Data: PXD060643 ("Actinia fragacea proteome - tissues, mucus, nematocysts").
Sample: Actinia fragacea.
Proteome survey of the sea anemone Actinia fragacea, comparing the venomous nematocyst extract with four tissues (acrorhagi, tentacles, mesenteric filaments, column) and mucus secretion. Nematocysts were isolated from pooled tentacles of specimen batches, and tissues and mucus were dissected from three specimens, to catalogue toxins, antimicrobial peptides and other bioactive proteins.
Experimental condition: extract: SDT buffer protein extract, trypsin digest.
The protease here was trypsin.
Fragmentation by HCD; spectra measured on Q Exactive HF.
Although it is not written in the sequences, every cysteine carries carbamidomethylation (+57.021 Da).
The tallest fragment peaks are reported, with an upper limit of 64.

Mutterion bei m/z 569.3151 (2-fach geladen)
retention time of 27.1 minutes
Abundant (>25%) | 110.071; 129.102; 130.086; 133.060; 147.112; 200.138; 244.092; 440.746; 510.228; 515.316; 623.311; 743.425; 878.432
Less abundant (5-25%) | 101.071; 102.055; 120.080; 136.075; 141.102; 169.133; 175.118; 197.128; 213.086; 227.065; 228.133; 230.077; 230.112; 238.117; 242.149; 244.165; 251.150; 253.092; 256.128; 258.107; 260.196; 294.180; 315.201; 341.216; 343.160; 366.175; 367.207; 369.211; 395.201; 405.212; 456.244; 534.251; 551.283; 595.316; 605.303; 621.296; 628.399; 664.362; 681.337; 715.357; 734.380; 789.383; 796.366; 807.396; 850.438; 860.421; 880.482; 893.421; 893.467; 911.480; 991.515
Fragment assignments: 110.071 H immonium; 129.102 y1-H2O; 130.086 y1-NH3; 147.112 y1; 238.117 PSA-H2O internal; 251.150 IH internal; 253.092 HD internal; 256.128 PSA internal; 260.196 y2; 366.175 IHD internal; 367.207 a4; 369.211 LPSA internal; 395.201 b4; 440.746 y8++; 510.228 b5; 515.316 y5; 595.316 a6; 605.303 b6-H2O; 623.311 b6; 628.399 y6; 743.425 y7; 789.383 b8-H2O; 807.396 b8; 850.438 a9; 860.421 b9-H2O; 878.432 b9; 880.482 y8; 991.515 b10
Top candidate: SGIHDLPSAIK (0.99)
Modified residues: none; Monoisotopic mass: 1136.6190 Da; Precursor error: -2.9 ppm; Cleavages seen: 7 of 10; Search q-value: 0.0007; Neutral mass: 1136.616 Da